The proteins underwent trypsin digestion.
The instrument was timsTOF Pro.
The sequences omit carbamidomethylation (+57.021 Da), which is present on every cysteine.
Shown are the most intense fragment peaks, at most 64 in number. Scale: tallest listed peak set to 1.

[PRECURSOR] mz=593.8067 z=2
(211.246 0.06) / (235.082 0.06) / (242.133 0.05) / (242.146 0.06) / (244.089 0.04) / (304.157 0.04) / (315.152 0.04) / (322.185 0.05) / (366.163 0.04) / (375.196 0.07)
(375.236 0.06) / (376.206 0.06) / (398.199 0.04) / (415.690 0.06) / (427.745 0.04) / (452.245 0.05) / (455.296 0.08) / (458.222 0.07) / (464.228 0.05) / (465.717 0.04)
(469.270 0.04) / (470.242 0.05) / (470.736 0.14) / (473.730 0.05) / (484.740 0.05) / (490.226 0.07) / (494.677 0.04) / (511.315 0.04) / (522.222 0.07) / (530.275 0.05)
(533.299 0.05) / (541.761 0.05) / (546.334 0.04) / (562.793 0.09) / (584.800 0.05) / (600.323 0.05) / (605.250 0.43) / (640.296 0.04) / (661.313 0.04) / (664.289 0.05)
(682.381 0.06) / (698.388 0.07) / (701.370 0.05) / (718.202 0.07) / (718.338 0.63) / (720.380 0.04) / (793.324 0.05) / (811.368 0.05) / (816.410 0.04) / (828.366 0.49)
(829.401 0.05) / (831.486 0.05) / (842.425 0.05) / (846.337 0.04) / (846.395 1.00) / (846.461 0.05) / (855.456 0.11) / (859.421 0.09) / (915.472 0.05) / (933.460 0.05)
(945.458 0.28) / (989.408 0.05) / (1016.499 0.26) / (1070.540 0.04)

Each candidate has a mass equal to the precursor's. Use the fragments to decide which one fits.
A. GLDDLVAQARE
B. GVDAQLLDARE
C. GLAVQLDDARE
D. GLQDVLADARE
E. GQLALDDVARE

C.

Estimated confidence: 0.99
Fragment annotation: 242.146 b3; 304.157 y2; 375.196 y3; 452.245 b5-17; 464.228 y8-18(2+); 469.270 b5; 490.226 y4; 584.800 parent-18(2+); 605.250 y5; 718.338 y6; 828.366 y7-18; 846.395 y7; 945.458 y8; 1016.499 y9